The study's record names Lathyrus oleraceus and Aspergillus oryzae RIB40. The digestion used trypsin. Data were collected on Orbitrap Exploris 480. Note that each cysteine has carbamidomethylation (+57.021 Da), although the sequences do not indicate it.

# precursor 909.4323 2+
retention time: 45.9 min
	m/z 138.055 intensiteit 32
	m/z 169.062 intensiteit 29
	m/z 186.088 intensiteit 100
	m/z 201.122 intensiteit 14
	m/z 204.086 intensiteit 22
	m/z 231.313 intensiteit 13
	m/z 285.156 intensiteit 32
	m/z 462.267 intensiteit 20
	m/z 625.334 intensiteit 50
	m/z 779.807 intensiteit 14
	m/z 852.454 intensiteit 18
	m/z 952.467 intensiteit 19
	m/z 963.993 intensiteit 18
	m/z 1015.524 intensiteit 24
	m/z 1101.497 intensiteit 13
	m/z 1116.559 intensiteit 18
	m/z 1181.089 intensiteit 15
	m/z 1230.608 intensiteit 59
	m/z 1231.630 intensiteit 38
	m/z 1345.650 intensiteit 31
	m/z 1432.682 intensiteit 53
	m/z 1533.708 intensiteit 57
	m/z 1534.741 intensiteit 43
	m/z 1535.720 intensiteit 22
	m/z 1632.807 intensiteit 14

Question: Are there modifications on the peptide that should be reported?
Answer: No, there is none to report.

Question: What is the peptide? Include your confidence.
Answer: GQVTSDGGTYNIYTSVR
P(correct): 0.99

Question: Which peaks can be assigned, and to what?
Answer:
m/z 169.062: b2-NH3
m/z 186.088: b2
m/z 201.122: VT internal
m/z 285.156: b3
m/z 462.267: y4
m/z 625.334: y5
m/z 852.454: y7
m/z 1015.524: y8
m/z 1116.559: y9
m/z 1230.608: y11
m/z 1345.650: y12
m/z 1432.682: y13
m/z 1533.708: y14
m/z 1632.807: y15

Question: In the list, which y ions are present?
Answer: y4, y5, y7, y8, y9, y11, y12, y13, y14 and y15.